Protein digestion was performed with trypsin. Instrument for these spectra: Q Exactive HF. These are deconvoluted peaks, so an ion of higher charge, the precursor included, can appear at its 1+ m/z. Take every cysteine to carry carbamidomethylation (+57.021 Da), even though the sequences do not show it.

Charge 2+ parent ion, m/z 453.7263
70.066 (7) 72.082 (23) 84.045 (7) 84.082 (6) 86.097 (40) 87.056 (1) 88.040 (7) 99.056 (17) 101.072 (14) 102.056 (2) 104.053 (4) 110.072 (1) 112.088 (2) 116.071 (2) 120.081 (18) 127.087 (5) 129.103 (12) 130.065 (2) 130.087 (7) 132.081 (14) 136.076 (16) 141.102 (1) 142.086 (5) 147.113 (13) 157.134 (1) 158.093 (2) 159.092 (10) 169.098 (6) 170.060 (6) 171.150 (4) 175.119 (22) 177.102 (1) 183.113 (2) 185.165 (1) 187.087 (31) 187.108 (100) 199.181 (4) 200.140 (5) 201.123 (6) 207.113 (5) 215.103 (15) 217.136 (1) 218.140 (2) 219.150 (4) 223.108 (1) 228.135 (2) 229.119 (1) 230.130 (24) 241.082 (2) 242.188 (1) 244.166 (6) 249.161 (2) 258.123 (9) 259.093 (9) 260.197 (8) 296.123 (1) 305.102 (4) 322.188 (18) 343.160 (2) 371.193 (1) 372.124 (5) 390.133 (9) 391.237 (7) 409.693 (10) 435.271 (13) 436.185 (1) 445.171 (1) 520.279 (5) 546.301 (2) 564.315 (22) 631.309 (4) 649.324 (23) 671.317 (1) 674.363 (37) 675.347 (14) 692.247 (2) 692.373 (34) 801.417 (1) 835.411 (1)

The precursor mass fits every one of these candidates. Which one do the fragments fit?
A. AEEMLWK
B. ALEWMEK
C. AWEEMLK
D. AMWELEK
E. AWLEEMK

Candidate C. Matches (b and y ions) = 2 for A, 2 for B, 7 for C, 2 for D and 4 for E.

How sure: confident, 99%
Marked peaks:
| m/z | ion |
|---|---|
| 84.045 | immonium E-H2O |
| 84.082 | immonium K-NH3 |
| 86.097 | immonium L/I |
| 102.056 | immonium E |
| 104.053 | immonium M |
| 129.103 | y1-H2O |
| 130.087 | y1-NH3 |
| 147.113 | y1 |
| 159.092 | immonium W |
| 230.130 | a2 |
| 242.188 | y2-H2O |
| 258.123 | b2 |
| 260.197 | y2 |
| 372.124 | int(EEM-H2O) |
| 390.133 | int(EEM) |
| 391.237 | y3 |
| 409.693 | y6-NH3++ |
| 445.171 | int(WEE) |
| 520.279 | y4 |
| 631.309 | y5-H2O |
| 649.324 | y5 |
| 835.411 | y6 |